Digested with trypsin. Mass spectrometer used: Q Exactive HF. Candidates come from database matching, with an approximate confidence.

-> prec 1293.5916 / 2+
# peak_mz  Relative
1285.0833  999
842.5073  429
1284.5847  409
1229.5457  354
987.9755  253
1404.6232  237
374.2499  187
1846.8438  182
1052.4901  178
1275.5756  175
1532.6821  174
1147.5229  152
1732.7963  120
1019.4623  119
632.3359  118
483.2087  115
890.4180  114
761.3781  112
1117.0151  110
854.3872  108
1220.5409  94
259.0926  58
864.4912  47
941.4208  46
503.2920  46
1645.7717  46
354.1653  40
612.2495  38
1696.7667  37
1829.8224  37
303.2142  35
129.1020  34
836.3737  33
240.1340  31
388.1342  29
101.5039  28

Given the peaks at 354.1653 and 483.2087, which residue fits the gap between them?
The gap is 129.0434, which matches glutamate (E), residue mass 129.0426.

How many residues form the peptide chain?
21 residues.

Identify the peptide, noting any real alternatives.
(pyro)-QLEEEKNSLQEQQEEEEEARK 0.99

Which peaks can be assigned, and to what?
1285.0833 prec-NH3²⁺, 1284.5847 prec-H2O²⁺, 987.9755 y16²⁺, 1404.6232 y11, 374.2499 y3, 1846.8438 y15, 1052.4901 y17²⁺, 1275.5756 y10, 1532.6821 y12, 1147.5229 y9, 1732.7963 y14, 1019.4623 y8, 632.3359 y5, 483.2087 b4, 890.4180 y7, 761.3781 y6, 1117.0151 y18²⁺, 854.3872 b7, 1220.5409 b20²⁺, 259.0926 int. EE, 941.4208 b8, 503.2920 y4, 1645.7717 y13, 354.1653 b3, 612.2495 b5, 1696.7667 b14, 1829.8224 y15-NH3, 303.2142 y2, 129.1020 y1-H2O, 836.3737 b7-H2O, 388.1342 int. EEE

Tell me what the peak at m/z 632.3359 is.
m/z: 632.3359 | Ion: y5 | Description: the last 5 residues (EEARK), charge 1+